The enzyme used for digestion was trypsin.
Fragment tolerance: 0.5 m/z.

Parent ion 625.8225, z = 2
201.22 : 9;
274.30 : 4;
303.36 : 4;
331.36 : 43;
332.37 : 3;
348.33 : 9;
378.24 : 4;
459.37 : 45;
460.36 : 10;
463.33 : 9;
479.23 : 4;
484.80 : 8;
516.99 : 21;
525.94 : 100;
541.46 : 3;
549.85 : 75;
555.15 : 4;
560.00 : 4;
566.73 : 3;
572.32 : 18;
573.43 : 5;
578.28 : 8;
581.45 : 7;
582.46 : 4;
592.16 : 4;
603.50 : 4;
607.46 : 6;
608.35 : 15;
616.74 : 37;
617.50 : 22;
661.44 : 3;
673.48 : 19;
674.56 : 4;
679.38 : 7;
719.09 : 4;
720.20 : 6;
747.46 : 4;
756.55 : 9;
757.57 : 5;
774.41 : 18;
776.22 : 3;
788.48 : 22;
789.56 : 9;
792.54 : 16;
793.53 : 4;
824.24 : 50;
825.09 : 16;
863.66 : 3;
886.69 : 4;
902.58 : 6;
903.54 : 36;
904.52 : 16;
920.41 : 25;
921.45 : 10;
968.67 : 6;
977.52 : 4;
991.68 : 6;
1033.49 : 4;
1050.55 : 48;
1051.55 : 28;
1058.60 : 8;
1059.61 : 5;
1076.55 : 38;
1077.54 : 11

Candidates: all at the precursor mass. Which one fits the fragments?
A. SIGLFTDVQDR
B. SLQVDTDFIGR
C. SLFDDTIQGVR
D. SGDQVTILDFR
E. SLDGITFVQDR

(C)

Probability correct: 99%
Ions assigned: y2 +VR (274.30); y3 +G (331.36); y4 +Q (459.37); y5 +I (572.32); y6 +T (673.48); y7 +D (788.48); y8 +D (903.54); y9 +F (1050.55); y9++ (525.94); b2 +SL (201.22); b3 +F (348.33); b4 +D (463.33); b5 +D (578.28); b6 +T (679.38); b7 +I (792.54); b8 +Q (920.41); b9 +G (977.52); b10 +V (1076.55); y9-NH3 (1033.49); y9-H2O++ (516.99); b6-H2O (661.44); b7-H2O (774.41); b8-H2O (902.58); b10-H2O (1058.60); precursor-H2O++ (616.74); y4 M+1 (460.36); y5 M+1 (573.43); y6 M+1 (674.56); y7 M+1 (789.56); b7 M+1 (793.53); y8 M+1 (904.52); b8 M+1 (921.45); y9 M+1 (1051.55); b10 M+1 (1077.54)